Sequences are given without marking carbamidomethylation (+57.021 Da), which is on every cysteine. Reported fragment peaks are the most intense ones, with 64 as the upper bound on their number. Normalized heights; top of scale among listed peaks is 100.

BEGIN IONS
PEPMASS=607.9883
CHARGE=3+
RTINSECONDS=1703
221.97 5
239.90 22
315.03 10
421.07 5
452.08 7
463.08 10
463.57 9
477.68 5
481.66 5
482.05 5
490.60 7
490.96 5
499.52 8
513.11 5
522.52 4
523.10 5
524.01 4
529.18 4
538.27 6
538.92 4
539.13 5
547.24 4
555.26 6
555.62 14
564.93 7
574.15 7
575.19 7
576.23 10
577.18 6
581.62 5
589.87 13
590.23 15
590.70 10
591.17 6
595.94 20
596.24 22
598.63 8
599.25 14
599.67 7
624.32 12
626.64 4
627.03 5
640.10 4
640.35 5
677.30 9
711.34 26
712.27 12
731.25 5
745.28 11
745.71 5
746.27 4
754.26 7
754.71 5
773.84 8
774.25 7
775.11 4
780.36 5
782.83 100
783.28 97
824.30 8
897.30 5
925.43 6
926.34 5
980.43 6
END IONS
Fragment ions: 315.03 is y3; 463.08 is y9²⁺; 523.10 is y5; 624.32 is y6; 711.34 is y7; 712.27 is y7+i; 745.28 is b14-H2O²⁺; 754.26 is b14²⁺; 773.84 is y15-H2O²⁺; 782.83 is y15²⁺; 824.30 is y8; 897.30 is b8; 925.43 is y9
Putative IDs:
1. EKPNTPMVTLSTAHPAK [99%]
Modifications: none | Calculated monoisotopic mass: 1820.9455 Da | Mass error: -1.3 ppm | Backbone bonds with an ion: 7 of 16 | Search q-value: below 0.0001 | Neutral mass: 1820.943 Da | Order not shown by the fragments: E1-K2, P3-V8, A13-H14, P15-K17

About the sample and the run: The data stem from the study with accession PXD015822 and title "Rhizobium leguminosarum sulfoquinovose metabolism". Organism of origin: Rhizobium cf. leguminosarum. The sample: material: whole cell lysate; treatment: sulfoquinovose. Digestion protease: trypsin. Spectra were acquired by CID fragmentation; the instrument was LTQ Orbitrap Elite. The fragment scans are low resolution (about ±0.5 m/z).